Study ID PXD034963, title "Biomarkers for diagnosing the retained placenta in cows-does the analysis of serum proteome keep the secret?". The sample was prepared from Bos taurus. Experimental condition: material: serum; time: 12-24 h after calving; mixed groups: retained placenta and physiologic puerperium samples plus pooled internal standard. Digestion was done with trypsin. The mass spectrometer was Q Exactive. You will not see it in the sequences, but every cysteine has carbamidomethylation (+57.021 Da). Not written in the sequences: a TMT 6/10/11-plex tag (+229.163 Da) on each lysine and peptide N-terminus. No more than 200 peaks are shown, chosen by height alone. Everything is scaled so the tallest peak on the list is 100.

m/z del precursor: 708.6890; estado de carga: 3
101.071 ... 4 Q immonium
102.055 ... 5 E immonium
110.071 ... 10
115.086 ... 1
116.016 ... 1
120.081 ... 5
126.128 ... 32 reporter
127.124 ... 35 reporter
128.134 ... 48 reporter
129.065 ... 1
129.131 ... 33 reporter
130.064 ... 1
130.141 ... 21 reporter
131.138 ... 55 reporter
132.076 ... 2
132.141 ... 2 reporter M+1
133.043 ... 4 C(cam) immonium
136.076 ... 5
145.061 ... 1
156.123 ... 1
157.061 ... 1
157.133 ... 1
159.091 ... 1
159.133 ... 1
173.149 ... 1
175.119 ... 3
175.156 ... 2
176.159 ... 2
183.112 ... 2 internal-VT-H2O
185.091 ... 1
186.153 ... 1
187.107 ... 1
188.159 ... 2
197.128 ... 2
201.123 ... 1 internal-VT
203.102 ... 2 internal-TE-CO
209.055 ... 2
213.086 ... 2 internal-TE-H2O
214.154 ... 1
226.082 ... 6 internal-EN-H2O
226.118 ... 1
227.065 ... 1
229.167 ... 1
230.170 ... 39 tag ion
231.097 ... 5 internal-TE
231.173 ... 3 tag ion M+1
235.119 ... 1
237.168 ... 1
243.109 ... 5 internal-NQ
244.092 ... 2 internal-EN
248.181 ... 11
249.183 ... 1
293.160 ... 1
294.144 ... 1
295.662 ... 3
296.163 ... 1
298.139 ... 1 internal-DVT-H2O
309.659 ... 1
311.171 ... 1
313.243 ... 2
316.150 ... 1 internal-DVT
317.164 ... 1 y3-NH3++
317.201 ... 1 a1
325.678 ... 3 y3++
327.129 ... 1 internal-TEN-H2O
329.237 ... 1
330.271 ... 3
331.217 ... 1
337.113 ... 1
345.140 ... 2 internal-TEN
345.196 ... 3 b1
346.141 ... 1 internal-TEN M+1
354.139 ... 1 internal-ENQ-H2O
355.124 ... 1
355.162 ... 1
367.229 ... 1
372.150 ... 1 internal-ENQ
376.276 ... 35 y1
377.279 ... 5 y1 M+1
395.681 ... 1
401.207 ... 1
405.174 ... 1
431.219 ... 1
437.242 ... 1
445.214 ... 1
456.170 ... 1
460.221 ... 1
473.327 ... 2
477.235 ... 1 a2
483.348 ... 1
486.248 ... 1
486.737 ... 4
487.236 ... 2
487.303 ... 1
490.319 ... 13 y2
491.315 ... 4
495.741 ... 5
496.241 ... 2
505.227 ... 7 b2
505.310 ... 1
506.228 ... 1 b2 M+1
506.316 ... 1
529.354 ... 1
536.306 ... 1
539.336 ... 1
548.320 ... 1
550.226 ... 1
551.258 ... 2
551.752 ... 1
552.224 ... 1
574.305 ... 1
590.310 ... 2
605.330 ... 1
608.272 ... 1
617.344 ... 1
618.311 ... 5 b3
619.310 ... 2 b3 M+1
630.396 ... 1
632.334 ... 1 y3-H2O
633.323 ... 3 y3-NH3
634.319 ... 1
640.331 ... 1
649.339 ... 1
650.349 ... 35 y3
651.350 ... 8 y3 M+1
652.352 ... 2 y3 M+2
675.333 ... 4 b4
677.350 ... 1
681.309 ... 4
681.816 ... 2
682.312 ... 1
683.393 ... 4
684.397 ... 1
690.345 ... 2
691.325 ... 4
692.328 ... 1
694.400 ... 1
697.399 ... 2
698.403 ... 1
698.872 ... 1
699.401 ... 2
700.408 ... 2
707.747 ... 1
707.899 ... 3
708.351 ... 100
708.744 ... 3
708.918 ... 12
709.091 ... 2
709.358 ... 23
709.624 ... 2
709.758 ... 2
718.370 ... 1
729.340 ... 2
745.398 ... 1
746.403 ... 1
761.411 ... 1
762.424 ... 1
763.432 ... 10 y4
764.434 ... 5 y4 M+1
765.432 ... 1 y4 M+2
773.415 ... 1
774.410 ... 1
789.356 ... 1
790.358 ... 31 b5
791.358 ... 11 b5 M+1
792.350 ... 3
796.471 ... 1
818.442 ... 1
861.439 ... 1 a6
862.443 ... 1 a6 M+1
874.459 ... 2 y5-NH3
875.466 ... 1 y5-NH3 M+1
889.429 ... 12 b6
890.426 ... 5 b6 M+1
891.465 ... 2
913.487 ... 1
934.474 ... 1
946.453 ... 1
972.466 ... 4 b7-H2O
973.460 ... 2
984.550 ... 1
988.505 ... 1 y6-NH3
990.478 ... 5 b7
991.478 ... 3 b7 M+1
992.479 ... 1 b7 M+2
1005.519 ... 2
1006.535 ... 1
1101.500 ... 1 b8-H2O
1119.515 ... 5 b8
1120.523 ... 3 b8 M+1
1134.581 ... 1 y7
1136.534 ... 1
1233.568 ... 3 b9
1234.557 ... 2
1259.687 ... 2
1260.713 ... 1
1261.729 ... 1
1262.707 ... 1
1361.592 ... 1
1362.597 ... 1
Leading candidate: DCIGDVTENQICNK - 0.99
Molecular formula: C81[13C]8H148N22[15N]2O31S2
Calculated monoisotopic mass: 2123.0393 Da
Precursor mass error: +2.8 ppm
Species: Bos taurus
Measured neutral mass: 2123.045 Da
Order taken from the database: none